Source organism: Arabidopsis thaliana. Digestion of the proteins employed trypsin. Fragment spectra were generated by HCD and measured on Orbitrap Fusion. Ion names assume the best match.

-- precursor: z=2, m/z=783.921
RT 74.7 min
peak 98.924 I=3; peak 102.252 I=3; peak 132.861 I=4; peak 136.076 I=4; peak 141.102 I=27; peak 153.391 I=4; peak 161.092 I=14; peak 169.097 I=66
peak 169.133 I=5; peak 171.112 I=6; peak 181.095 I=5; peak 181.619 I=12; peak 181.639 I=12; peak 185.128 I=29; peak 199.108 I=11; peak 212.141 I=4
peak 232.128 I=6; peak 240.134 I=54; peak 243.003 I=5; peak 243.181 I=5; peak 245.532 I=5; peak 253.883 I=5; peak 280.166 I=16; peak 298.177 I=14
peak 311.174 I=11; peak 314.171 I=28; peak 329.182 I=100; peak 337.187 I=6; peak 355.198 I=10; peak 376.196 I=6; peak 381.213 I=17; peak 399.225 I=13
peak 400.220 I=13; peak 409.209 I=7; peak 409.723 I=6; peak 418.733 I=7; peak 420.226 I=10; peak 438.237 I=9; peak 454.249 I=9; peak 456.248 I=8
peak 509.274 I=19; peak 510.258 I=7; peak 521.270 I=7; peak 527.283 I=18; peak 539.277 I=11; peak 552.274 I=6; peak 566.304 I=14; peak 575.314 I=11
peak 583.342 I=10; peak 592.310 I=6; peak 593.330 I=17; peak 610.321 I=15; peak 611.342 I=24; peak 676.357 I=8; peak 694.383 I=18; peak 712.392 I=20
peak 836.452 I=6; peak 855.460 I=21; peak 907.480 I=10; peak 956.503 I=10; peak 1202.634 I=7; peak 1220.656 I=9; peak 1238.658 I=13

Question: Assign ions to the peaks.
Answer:
- y2 +AA, 161.09
- y3 +A, 232.13
- y4 +P, 329.18
- y5 +A, 400.22
- y10, 855.46
- y11 +T, 956.50
- b2 +LA, 185.13
- b3 +E, 314.17
- b6 +PTV, 611.34
- b7 +T, 712.39
- b13, 1238.66
- y4-H2O, 311.17
- b6-H2O, 593.33
- b7-H2O, 694.38
- b13-H2O, 1220.66
- a6, 583.34
- int APA, 240.13
- int PTV-H2O, 280.17
- int PTV, 298.18
- int TPVG, 355.20
- int PTVT, 399.23
- int PVGTT, 456.25
- int PVGTTA, 527.28

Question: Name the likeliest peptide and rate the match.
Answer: LAEPTVTPVGTTAPAAA 99%

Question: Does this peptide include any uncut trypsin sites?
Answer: No, none.

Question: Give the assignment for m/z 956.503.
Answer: You are looking at y11 at m/z 956.503, which corresponds to the last 11 residues (TPVGTTAPAAA), charge 1+.

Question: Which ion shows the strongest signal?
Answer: m/z 329.182 is due to y4, that is, the last 4 residues (PAAA), charge 1+.

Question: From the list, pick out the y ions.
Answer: y2, y3, y4, y5, y10 and y11.